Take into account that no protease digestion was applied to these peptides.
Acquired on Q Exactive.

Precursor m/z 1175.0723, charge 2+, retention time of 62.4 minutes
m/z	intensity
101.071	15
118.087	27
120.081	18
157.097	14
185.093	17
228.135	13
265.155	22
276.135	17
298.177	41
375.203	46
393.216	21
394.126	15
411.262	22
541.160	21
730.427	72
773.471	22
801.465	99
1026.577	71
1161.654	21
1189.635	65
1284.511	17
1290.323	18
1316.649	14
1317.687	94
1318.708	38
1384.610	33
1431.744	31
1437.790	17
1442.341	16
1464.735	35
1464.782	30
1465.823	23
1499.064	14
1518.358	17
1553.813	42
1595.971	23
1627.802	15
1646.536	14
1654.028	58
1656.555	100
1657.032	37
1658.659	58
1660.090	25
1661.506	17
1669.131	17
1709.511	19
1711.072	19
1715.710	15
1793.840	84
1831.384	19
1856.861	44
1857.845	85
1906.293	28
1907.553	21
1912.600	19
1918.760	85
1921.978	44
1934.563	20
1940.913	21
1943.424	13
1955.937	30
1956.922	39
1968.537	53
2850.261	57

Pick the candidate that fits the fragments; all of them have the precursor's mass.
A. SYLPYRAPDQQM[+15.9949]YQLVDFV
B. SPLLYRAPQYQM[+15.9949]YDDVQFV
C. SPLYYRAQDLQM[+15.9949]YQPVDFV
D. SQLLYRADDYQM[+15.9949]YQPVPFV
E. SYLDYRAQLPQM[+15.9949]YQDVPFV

Best fit: B

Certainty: 0.99
Fragment ions: 801.465: b7 | 1317.687: b11 | 1857.845: b15 | 730.427: b6 | 1026.577: b9 | 1189.635: b10 | 375.203: y3-18 | 298.177: b3 | 1956.922: b16 | 1464.735: b12 | 118.087: y1 | 773.471: a7 | 411.262: b4 | 265.155: y2 | 541.160: int M[+15.9949]YDD | 393.216: y3 | 120.081: immonium F | 185.093: b2 | 1627.802: b13 | 101.071: immonium Q | 394.126: int YDD | 157.097: a2